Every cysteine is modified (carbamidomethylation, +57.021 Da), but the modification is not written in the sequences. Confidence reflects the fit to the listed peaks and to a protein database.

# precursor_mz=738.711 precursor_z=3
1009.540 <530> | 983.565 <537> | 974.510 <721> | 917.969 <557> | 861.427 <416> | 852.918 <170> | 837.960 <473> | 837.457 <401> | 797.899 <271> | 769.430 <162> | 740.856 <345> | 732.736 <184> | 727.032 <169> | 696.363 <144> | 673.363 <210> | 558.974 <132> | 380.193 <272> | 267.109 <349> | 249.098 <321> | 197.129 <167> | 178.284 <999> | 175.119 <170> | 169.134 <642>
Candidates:
#1 EHLLQLPEREHASQHSFR, probability 90%
Modifications: none | Calculated monoisotopic mass: 2213.1090 Da | Intensity explained: 40% | Backbone bonds with an ion: 5 of 17 | From protein: Selenocysteine-specific elongation factor (selB, P14081) | Precursor neutral mass: 2213.111 Da
Explained peaks: 175.119 -> y1, 249.098 -> b2-H2O, 267.109 -> b2, 380.193 -> b3, 740.856 -> y12^2, 852.918 -> y14-NH3^2, 861.427 -> y14^2, 917.969 -> y15^2, 974.510 -> y16^2

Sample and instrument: Organism of origin: Escherichia coli. Sample conditions: run type: fraction series; strain: K12; material: affinity pull-down eluate from cell lysate; genotype: SPA-tagged nusG; treatment: anti-FLAG pull-down, bait NusG; extract: sulfo-SDA crosslinked tryptic peptides, peptide size exclusion fraction; fraction: SEC fraction 08. Enzymatic digestion was performed using trypsin. Spectra from Orbitrap Fusion Lumos.